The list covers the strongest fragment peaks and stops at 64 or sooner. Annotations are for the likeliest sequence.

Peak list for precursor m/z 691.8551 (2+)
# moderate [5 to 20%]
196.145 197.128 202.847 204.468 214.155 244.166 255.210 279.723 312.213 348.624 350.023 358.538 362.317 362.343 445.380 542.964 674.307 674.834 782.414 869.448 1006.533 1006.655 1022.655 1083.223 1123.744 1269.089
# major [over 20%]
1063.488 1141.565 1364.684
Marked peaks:
- 244.166: y2 +PK
- 782.414: y7
- 869.448: y8 +S
- 1141.565: y11 +NSA
- 214.155: a2
First choice: QINSASHSLSNPK
Assignment confidence: very likely
Chemical formula: C57H95N19O21 | Calculated monoisotopic mass: 1381.6950 Da | Matched intensity: 23% | Bond coverage: 4 of 12 | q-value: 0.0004 | From protein: Serine/threonine-protein kinase STE20 (STE20, Q03497) | Protein positions: 221-233 | Organism: Saccharomyces cerevisiae | Observed mass: 1381.696 Da | Residues the ladder does not order: Q1-I2, N3-A5, H7-N11, P12-K13

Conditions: This one is from Saccharomyces cerevisiae. Recorded for this sample: material: affinity pull-down eluate. The digestion used trypsin. Recorded on Orbitrap Fusion Lumos. Fragment peaks have been charge-reduced to 1+ wherever their charge could be determined.